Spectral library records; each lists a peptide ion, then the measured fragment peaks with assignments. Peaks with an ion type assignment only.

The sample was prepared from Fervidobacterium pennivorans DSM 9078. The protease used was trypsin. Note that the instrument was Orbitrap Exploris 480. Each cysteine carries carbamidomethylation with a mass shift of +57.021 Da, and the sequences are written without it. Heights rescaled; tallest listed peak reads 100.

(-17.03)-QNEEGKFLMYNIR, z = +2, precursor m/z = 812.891
120.081	31	imm. F
136.076	26	imm. Y
175.119	28	y1
186.124	25	int. GK
200.139	7	int. NI-CO
226.082	9	b2
228.134	7	int. NI
241.081	6	int. EE-H2O
259.093	6	int. EE
327.129	6	a3
338.098	11	b3-NH3
355.122	19	b3
402.245	10	y3
467.139	5	b4-NH3
565.309	23	y4
571.310	10	y9++
696.348	44	y5
798.338	9	b7-H2O
803.888	5	p-H2O++
804.386	7	p-H2O++ isotope
809.433	58	y6
816.346	12	b7
929.439	7	b8
956.501	100	y7
1084.595	14	y8
1141.617	31	y9
1270.651	7	y10
How sure: near certain